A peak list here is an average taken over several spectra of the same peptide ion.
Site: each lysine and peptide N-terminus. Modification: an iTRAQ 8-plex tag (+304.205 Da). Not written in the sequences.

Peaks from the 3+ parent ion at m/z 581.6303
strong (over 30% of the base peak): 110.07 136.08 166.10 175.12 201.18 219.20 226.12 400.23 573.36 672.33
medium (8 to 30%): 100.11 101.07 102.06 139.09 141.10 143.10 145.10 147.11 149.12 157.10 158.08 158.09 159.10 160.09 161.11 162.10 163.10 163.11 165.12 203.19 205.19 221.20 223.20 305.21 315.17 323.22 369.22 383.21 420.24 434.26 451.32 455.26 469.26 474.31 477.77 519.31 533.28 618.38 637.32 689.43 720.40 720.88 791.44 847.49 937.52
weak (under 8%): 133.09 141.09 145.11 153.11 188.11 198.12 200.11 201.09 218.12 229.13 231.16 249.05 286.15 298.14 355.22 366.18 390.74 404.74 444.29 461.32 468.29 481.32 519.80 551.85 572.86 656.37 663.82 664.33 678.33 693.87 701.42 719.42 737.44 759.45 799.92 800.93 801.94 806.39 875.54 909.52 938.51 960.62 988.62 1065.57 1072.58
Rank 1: RFEAEQYDPQR (0.99)
Mods: only the fixed ones; Intensity explained: 35%; Taxon: Escherichia coli
Identified fragments: {"immonium Q": 101.07, "immonium E": 102.06, "immonium Y": 136.08, "y1-NH3": 158.09, "y1": 175.12, "b1²⁺": 231.16, "y2-NH3": 286.15, "intact tag": 305.21, "b3²⁺": 369.22, "y3-NH3": 383.21, "y3": 400.23, "b4²⁺": 404.74, "b1": 461.32, "b5²⁺": 469.26, "b6²⁺": 533.28, "b8-NH3²⁺": 663.82, "b8-NH3²⁺ 13C": 664.33, "b8²⁺": 672.33, "y5": 678.33, "b3-H2O": 719.42, "b3-NH3": 720.40, "b9²⁺": 720.88, "b3": 737.44, "b4-NH3": 791.44, "y6": 806.39, "a5": 909.52, "b5": 937.52, "b5 13C": 938.51, "b6": 1065.57}

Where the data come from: The sample was prepared from Escherichia coli. Method used for fragmentation: HCD.